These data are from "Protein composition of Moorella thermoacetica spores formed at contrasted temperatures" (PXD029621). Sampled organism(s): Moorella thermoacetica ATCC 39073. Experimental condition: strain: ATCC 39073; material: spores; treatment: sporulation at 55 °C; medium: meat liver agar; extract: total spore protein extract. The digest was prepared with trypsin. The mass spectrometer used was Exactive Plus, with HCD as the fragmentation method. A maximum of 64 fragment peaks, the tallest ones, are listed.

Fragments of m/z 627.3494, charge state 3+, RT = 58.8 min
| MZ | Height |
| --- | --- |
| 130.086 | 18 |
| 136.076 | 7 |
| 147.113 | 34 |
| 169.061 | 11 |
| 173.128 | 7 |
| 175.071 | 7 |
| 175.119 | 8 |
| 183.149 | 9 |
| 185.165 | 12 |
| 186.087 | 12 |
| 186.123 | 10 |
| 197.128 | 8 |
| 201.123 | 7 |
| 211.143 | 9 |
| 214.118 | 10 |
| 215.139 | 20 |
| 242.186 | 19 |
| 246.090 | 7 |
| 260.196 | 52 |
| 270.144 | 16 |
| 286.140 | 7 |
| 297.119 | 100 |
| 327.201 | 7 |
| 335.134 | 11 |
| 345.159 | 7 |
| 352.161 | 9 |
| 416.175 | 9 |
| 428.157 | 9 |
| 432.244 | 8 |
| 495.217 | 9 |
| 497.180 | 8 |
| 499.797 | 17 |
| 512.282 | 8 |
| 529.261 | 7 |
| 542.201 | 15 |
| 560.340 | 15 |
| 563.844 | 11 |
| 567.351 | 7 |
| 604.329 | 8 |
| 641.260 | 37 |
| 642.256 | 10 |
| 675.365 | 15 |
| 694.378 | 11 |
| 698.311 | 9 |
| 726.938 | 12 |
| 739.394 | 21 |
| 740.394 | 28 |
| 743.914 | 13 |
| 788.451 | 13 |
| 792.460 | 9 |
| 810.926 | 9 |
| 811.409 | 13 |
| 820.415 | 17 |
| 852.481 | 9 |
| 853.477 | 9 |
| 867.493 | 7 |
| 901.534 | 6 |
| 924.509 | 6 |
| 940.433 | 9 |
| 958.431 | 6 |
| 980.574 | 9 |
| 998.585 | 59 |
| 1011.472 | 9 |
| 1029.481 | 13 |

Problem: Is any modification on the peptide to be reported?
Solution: Yes. On the peptide: cyclisation to pyroglutamate on the N-terminus.

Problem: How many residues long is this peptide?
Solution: Its length is 17 residues.

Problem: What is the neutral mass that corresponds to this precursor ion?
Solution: By the relation M = (m/z − 1.00728) × 3, M is 1879.026 Da.

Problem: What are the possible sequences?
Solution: [Gln->pyro-Glu]-QGQMNVLKPLIDKGDIK (99%)

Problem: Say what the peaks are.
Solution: 147.113 [y1] | 260.196 [y2] | 432.244 [y4] | 560.340 [y5] | 675.365 [y6] | 788.451 [y7] | 901.534 [y8] | 998.585 [y9] | 499.797 [y9++] | 563.844 [y10++] | 726.938 [y13++] | 792.460 [y14++] | 169.061 [b2] | 297.119 [b3] | 428.157 [b4] | 542.201 [b5] | 810.926 [b15++] | 130.086 [y1-NH3] | 242.186 [y2-H2O] | 980.574 [y9-H2O] | 183.149 [int. PL-CO] | 186.087 [int. GQ] | 186.123 [int. KG] | 211.143 [int. PL] | 214.118 [int. NV] | 246.090 [int. MN] | 286.140 [int. GDI] | 327.201 [int. NVL] | 345.159 [int. MNV] | 416.175 [int. DKGD] | 567.351 [int. PLIDK]
Probable co-eluting peptide: EISDRDLEAIVEHEVK/3 at m/z 627.99, with 512.282 [y4] | 740.394 [y6] | 853.477 [y7] | 924.509 [y8] | 1029.481 [b9]